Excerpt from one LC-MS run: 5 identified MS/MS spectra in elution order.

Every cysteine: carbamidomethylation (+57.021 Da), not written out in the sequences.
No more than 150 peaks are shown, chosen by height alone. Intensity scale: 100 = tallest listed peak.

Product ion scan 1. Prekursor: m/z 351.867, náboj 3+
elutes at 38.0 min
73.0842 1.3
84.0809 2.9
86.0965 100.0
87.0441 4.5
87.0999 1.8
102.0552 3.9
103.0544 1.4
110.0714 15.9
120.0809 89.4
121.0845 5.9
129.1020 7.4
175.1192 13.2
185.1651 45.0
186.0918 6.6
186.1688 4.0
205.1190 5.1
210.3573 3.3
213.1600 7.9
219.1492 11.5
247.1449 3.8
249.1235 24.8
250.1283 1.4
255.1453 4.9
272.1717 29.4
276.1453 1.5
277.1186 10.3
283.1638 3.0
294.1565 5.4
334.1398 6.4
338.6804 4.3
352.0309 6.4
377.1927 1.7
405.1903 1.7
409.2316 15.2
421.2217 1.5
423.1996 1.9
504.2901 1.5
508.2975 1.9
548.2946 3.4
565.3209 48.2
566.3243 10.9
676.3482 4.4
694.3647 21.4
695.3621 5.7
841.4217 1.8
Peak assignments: 175.1192 = y1 | 272.1717 = y2 | 409.2316 = y3 | 205.1190 = y3++ | 508.2975 = y4 | 565.3209 = y5 | 283.1638 = y5++ | 694.3647 = y6 | 421.2217 = y7++ | 213.1600 = b2 | 255.1453 = y2-NH3 | 548.2946 = y5-NH3 | 676.3482 = y6-H2O | 338.6804 = y6-H2O++ | 185.1651 = a2 | 219.1492 = int(VF-CO) | 247.1449 = int(VF) | 249.1235 = int(FE-CO) | 277.1186 = int(FE) | 294.1565 = int(GVH) | 334.1398 = int(FEG) | 423.1996 = int(EGVH) | 86.0965 = immonium L/I | 102.0552 = immonium E | 110.0714 = immonium H | 120.0809 = immonium F | 87.0999 = immonium L/I 13C | 121.0845 = immonium F 13C | 186.1688 = a2 13C | 250.1283 = int(FE-CO) 13C | 566.3243 = y5 13C | 695.3621 = y6 13C
Peptide call: LVFEGVHPR
Confidence: 0.99
Formula: C49H76N14O12 | Theoretical neutral mass: 1052.5767 Da | Bond coverage: 7 of 8 | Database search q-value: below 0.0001 | Precursor neutral mass: 1052.579 Da

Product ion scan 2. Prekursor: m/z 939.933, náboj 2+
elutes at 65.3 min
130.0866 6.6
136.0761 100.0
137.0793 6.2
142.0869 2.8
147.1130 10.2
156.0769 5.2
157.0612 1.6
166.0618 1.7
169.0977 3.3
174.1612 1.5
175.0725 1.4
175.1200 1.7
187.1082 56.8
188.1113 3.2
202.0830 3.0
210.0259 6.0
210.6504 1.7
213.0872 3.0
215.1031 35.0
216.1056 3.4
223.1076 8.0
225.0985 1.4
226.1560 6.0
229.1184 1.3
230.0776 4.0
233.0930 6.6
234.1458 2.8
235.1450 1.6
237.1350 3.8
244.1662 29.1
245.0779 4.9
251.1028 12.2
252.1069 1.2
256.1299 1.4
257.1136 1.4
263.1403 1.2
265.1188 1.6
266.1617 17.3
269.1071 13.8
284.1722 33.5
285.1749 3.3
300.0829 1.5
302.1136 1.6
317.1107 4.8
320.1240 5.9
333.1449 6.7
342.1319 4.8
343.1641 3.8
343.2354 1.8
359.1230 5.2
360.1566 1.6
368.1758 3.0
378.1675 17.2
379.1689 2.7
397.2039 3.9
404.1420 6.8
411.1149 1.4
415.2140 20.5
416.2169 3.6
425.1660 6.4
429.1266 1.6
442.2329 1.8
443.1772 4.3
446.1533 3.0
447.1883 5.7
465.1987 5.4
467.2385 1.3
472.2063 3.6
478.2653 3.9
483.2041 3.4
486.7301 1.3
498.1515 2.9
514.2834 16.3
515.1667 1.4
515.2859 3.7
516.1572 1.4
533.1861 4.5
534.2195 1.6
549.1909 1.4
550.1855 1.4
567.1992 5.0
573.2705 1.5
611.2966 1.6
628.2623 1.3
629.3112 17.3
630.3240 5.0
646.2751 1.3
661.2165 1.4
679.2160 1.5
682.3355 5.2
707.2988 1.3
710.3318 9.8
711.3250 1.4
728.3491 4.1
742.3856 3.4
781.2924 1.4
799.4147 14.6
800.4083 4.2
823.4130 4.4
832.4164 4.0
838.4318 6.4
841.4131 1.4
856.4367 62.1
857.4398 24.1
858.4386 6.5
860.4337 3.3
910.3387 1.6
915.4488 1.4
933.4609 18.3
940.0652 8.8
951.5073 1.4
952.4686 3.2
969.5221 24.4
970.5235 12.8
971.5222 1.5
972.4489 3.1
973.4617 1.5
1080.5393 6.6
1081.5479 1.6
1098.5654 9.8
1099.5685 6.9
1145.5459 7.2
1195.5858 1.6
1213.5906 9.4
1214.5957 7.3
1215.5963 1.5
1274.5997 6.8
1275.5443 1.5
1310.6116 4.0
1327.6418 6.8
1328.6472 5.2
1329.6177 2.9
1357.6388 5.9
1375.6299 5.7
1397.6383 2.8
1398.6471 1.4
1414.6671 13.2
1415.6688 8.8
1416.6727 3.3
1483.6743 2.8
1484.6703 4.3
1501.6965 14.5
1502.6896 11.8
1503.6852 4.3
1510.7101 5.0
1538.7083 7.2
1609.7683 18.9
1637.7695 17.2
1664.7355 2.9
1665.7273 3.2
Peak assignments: 147.1130 = y1 | 284.1722 = y2 | 415.2140 = y3 | 514.2834 = y4 | 629.3112 = y5 | 799.4147 = y7 | 856.4367 = y8 | 969.5221 = y9 | 1098.5654 = y10 | 1213.5906 = y11 | 1327.6418 = y12 | 1414.6671 = y13 | 1501.6965 = y14 | 215.1031 = b2 | 378.1675 = b3 | 465.1987 = b4 | 910.3387 = b8 | 130.0866 = y1-NH3 | 266.1617 = y2-H2O | 397.2039 = y3-H2O | 611.2966 = y5-H2O | 838.4318 = y8-H2O | 951.5073 = y9-H2O | 1195.5858 = y11-H2O | 1310.6116 = y12-NH3 | 1397.6383 = y13-NH3 | 1484.6703 = y14-NH3 | 360.1566 = b3-H2O | 447.1883 = b4-H2O | 534.2195 = b5-H2O | 187.1082 = a2 | 157.0612 = int(SS-H2O) | 175.0725 = int(SS) | 202.0830 = int(SN) | 223.1076 = int(YS-CO) | 229.1184 = int(ID) | 230.0776 = int(ND) | 233.0930 = int(YS-H2O) | 235.1450 = int(VY-CO) | 245.0779 = int(DE) | 251.1028 = int(YS) | 263.1403 = int(VY) | 269.1071 = int(MH) | 317.1107 = int(SND) | 343.1641 = int(GGID) | 359.1230 = int(NDE) | 368.1758 = int(VMH) | 404.1420 = int(SSND) | 446.1533 = int(SNDE) | 472.2063 = int(NDEI) | 483.2041 = int(DVMH) | 136.0761 = immonium Y | 137.0793 = immonium Y 13C | 188.1113 = a2 13C | 216.1056 = b2 13C | 252.1069 = int(YS) 13C | 285.1749 = y2 13C | 379.1689 = b3 13C | 416.2169 = y3 13C | 515.2859 = y4 13C | 857.4398 = y8 13C | 858.4386 = y8 13C2 | 970.5235 = y9 13C | 971.5222 = y9 13C2 | 1099.5685 = y10 13C | 1214.5957 = y11 13C | 1215.5963 = y11 13C2 | 1328.6472 = y12 13C | 1398.6471 = y13-NH3 13C | 1415.6688 = y13 13C | 1416.6727 = y13 13C2 | 1502.6896 = y14 13C | 1503.6852 = y14 13C2
Peptide call: DVYSSNDEIGGIDVMHK
Confidence: 0.99
Formula: C79H123N21O30S | Theoretical neutral mass: 1877.8465 Da | Bond coverage: 14 of 16 | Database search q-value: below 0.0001 | Precursor neutral mass: 1877.851 Da

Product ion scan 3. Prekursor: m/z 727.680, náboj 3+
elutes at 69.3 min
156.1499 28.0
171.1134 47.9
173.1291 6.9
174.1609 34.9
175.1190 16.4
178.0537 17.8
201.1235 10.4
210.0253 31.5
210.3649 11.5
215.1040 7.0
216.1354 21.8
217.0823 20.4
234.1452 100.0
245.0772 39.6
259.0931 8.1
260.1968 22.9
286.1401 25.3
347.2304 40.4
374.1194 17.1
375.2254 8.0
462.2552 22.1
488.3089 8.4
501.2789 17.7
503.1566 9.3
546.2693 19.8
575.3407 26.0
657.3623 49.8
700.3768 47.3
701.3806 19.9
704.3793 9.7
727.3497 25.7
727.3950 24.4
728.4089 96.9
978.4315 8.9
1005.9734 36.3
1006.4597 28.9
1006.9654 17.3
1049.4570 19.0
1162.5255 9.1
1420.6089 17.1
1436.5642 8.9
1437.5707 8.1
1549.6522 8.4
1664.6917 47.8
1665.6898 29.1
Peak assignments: 234.1452 = y2 | 347.2304 = y3 | 462.2552 = y4 | 575.3407 = y5 | 704.3793 = y6 | 1005.9734 = y17++ | 171.1134 = b2 | 286.1401 = b3 | 216.1354 = y2-H2O | 374.1194 = int(DEE)
Peptide call: AVDEEELADRDAYELDISK
Confidence: 0.90
Formula: C92H145N23O38 | Theoretical neutral mass: 2180.0121 Da | Bond coverage: 7 of 18 | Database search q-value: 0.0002 | Precursor neutral mass: 2180.018 Da

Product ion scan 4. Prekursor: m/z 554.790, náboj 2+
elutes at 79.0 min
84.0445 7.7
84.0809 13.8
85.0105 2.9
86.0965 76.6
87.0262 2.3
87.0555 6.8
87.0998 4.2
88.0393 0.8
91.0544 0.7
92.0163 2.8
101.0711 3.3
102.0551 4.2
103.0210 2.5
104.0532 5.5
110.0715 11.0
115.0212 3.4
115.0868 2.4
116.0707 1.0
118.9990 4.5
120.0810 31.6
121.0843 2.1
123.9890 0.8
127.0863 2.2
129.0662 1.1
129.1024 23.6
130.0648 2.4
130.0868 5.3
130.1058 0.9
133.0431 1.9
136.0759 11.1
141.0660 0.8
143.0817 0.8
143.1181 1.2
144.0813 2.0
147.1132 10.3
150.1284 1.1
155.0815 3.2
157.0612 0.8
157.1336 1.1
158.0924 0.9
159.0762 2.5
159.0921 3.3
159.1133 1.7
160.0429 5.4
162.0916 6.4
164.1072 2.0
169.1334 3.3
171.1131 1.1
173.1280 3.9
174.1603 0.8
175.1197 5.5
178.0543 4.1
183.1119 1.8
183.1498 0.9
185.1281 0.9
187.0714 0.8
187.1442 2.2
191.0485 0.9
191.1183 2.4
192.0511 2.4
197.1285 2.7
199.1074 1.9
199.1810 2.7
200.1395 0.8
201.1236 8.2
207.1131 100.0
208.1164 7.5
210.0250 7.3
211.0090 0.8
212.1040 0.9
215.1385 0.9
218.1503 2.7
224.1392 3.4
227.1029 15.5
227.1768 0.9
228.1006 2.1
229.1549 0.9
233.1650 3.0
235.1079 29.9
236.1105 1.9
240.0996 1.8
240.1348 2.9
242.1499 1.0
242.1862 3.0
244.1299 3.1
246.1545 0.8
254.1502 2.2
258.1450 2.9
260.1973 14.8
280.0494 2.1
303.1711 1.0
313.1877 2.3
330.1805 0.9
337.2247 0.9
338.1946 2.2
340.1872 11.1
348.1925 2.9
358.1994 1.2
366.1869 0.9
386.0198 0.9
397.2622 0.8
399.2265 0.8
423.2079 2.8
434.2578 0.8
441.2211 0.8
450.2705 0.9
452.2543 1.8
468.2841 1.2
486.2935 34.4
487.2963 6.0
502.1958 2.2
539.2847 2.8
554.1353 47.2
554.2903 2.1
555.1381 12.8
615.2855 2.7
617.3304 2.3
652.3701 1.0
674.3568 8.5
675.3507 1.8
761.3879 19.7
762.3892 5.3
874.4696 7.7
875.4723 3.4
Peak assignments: 147.1132 = y1 | 260.1973 = y2 | 486.2935 = y4 | 617.3304 = y5 | 674.3568 = y6 | 761.3879 = y7 | 874.4696 = y8 | 235.1079 = b2 | 348.1925 = b3 | 129.1024 = y1-H2O | 130.0868 = y1-NH3 | 242.1862 = y2-H2O | 468.2841 = y4-H2O | 330.1805 = b3-H2O | 207.1131 = a2 | 173.1280 = int(LS-CO) | 183.1119 = int(LS-H2O) | 199.1074 = int(PE-CO) | 201.1236 = int(LS) | 227.1029 = int(PE) | 240.1348 = int(LSG-H2O) | 258.1450 = int(LSG) | 340.1872 = int(PEL) | 84.0445 = immonium E-H2O | 84.0809 = immonium K-NH3 | 86.0965 = immonium L/I | 102.0551 = immonium E | 104.0532 = immonium M | 120.0810 = immonium F | 87.0998 = immonium L/I 13C | 121.0843 = immonium F 13C | 130.1058 = y1-H2O 13C | 208.1164 = a2 13C | 236.1105 = b2 13C | 487.2963 = y4 13C | 762.3892 = y7 13C | 875.4723 = y8 13C
Peptide call: SFLSGMPELK
Confidence: 0.99
Formula: C50H81N11O15S | Theoretical neutral mass: 1107.5634 Da | Bond coverage: 7 of 9 | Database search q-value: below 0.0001 | Precursor neutral mass: 1107.565 Da

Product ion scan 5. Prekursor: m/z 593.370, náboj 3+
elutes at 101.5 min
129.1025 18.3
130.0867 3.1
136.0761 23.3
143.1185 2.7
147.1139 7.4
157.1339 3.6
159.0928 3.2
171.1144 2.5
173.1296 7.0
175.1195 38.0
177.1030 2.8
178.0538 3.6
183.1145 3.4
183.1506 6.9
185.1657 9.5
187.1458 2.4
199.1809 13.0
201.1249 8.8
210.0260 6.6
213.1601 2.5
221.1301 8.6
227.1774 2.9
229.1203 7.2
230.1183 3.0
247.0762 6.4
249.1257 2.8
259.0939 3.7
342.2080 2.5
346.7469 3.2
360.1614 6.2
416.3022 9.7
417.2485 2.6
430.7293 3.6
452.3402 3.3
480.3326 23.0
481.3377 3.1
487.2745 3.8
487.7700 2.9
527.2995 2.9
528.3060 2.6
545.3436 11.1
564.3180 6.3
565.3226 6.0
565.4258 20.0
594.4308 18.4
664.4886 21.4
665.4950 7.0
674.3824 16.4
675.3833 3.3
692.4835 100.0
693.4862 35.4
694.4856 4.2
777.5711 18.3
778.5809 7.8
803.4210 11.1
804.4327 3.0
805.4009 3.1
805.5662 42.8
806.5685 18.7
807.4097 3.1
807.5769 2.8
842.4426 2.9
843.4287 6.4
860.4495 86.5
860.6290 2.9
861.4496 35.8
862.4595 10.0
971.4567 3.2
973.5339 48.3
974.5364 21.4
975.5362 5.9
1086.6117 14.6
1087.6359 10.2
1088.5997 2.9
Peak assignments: 175.1195 = y1 | 416.3022 = y3 | 545.3436 = y4 | 674.3824 = y5 | 803.4210 = y6 | 860.4495 = y7 | 430.7293 = y7++ | 973.5339 = y8 | 487.2745 = y8++ | 1086.6117 = y9 | 480.3326 = b4 | 692.4835 = b6 | 346.7469 = b6++ | 805.5662 = b7 | 842.4426 = y7-H2O | 843.4287 = y7-NH3 | 664.4886 = a6 | 777.5711 = a7 | 143.1185 = int(LG-CO) | 171.1144 = int(LG) | 185.1657 = int(LV-CO) | 199.1809 = int(LL-CO) | 213.1601 = int(LV) | 227.1774 = int(LL) | 259.0939 = int(EE) | 481.3377 = b4 13C | 665.4950 = a6 13C | 675.3833 = y5 13C | 693.4862 = b6 13C | 694.4856 = b6 13C2 | 778.5809 = a7 13C | 806.5685 = b7 13C | 807.5769 = b7 13C2 | 861.4496 = y7 13C | 862.4595 = y7 13C2 | 974.5364 = y8 13C | 975.5362 = y8 13C2
Peptide call: RIPLLVILGEEELKR
Confidence: 0.99
Formula: C81H144N22O22 | Theoretical neutral mass: 1777.0826 Da | Bond coverage: 9 of 14 | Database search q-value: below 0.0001 | Precursor neutral mass: 1777.088 Da

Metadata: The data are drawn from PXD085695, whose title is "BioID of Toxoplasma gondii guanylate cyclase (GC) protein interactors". Sample source (organism): Toxoplasma gondii RH. Conditions of this sample: strain: RH; material: tachyzoites (purified from human foreskin fibroblasts); treatment: biotin 160 µM; time: 18 h; medium: D10 medium on human foreskin fibroblasts; extract: streptavidin pull-down of biotinylated proteins, on-bead trypsin digest. The proteins were cleaved with trypsin. The instrument was Q Exactive.